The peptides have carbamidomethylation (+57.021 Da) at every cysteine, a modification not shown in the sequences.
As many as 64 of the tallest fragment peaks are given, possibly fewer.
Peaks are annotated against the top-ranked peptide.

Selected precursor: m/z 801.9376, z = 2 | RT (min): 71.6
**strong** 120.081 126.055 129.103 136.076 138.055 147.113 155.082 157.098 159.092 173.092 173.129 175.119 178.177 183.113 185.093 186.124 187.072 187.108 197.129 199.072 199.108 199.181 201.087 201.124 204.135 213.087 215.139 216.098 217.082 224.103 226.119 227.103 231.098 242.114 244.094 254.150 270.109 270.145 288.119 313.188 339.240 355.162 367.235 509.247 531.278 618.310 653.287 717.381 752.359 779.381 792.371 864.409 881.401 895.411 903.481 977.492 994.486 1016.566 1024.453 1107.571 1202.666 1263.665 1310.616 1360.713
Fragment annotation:
147.11: y(1) +K
531.28: y(5)
618.31: y(6) +S
717.38: y(7) +V
903.48: y(9) +SV
1016.57: y(10) +L
1202.67: y(12) +SV
201.09: b(2) +AE
288.12: b(3) +S
129.10: y(1)-H2O
201.12: y(2)-NH3
270.11: b(3)-H2O
173.09: a(2)
Peptide: AESLSVLSVVSPDTAK
Assignment confidence: near certain
Alternatives: -
Modifications: none; Bonds covered: 9 of 15; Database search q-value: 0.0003; Protein: Microtubule-associated protein 1A (Map1a, Q9QYR6); Residues: 1137-1152; Protein's organism: Mus musculus; Precursor neutral mass: 1601.861 Da

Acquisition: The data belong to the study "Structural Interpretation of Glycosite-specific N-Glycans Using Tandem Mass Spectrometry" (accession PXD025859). Proteolysis was carried out with trypsin. Instrument: Orbitrap Fusion Lumos; fragmentation: HCD.